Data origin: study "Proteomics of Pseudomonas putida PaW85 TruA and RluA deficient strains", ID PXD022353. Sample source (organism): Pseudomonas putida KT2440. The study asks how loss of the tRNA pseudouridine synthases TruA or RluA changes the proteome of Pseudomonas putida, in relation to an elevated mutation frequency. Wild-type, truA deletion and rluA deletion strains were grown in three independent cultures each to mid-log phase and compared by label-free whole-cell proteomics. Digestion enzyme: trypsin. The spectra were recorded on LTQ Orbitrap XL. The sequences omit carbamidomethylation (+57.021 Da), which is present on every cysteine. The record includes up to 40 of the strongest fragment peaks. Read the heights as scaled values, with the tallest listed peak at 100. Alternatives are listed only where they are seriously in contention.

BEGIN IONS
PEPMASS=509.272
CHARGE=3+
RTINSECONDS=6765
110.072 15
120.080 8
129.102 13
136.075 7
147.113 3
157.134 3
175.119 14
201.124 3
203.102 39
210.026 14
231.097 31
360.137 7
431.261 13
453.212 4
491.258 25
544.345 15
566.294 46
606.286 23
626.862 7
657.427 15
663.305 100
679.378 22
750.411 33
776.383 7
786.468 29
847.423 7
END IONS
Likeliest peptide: HSVELIAIGN[+0.9840]GTASR
P(correct): 0.99
Chemical formula: C64H108N20O23
Calculated mass: 1524.7896 Da
Intensity explained: 59%
Cleavages seen: 8 of 14
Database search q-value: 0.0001
Species: Pseudomonas putida
Observed mass: 1524.794 Da
Stretches of unproven order: H1-E4, G11-S14
Matched peaks: 110.072 Imm-H | 175.119 y_1 | 453.212 b_4 | 491.258 y_5 | 566.294 b_5 | 606.286 y_6 | 663.305 y_7 | 679.378 b_6 | 750.411 b_7 | 776.383 y_8 | 847.423 y_9